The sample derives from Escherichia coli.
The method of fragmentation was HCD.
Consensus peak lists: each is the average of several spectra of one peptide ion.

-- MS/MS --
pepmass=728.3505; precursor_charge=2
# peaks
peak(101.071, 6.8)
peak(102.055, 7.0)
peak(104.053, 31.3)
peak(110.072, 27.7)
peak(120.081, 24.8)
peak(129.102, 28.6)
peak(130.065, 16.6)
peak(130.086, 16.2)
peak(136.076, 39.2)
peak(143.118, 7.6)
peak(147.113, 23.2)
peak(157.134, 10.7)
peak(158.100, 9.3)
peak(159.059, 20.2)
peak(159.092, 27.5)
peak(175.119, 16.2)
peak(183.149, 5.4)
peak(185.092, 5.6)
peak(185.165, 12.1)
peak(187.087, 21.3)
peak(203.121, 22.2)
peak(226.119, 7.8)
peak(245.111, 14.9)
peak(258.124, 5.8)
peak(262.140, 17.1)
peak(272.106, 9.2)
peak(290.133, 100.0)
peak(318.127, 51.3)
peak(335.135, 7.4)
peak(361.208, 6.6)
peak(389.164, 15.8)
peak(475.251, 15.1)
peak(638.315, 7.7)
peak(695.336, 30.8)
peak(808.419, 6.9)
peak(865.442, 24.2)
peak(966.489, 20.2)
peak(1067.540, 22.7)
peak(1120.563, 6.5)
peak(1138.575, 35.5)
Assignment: MWATTGIGYNVDK
Est. probability: 99%
Modifications: none
Matched intensity: 71%
Protein's organism: Escherichia coli
Assignments: 147.113 -> y1 +K, 262.140 -> y2 +D, 361.208 -> y3 +V, 475.251 -> y4 +N, 638.315 -> y5 +Y, 695.336 -> y6 +G, 808.419 -> y7 +I, 865.442 -> y8 +G, 966.489 -> y9 +T, 1067.540 -> y10 +T, 1138.575 -> y11 +A, 318.127 -> b2 +MW, 389.164 -> b3 +A, 129.102 -> y1-H2O, 130.086 -> y1-NH3, 245.111 -> y2-NH3, 1120.563 -> y11-H2O, 290.133 -> a2, 258.124 -> internal WA, 335.135 -> internal GYN, 104.053 -> immonium M, 136.076 -> immonium Y, 159.092 -> immonium W